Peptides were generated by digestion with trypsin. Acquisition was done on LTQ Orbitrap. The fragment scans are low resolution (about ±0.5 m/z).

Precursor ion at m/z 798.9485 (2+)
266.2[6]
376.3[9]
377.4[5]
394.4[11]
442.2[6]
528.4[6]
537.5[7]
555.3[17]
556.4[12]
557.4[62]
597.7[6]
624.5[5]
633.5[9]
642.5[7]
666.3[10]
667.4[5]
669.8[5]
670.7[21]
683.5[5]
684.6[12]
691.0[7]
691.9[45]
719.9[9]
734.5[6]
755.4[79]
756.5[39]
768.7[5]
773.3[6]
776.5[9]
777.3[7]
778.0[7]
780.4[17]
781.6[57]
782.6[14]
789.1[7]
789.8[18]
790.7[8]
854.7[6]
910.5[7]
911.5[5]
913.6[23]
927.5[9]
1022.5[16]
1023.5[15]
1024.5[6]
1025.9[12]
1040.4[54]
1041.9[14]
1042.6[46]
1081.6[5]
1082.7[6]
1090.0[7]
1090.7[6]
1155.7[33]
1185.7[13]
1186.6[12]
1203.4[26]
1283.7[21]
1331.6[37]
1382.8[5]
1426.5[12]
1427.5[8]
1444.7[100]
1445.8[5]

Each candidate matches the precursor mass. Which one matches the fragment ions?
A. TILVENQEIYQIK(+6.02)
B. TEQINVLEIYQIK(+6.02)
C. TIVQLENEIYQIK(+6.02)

C; TIVQLENEIYQIK(+6.02). Matched b and y fragment ions: 13 for A, 10 for B and 19 for C.

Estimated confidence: 0.99
Labelled peaks: b12 at 1444.7, y4 at 557.4, b9 at 1040.4, y8 at 1042.6, y11 2+ at 691.9, b11 at 1331.6, y9 at 1155.7, y7 at 913.6, y10 at 1283.7, y5 at 670.7, p-H2O 2+ at 789.8, b7-H2O at 780.4, b5 at 555.3, b9-H2O at 1022.5, b10-H2O at 1185.7, b10-H2O isotope at 1186.6, b6 at 684.6, y3 at 394.4, b6-H2O at 666.3, y3-H2O at 376.3, y10-H2O 2+ at 633.5, b8 at 927.5, y10 2+ at 642.5, b5-H2O at 537.5, b8-NH3 at 910.5, y2 at 266.2, b4 at 442.2, y11 at 1382.8, b12 isotope at 1445.8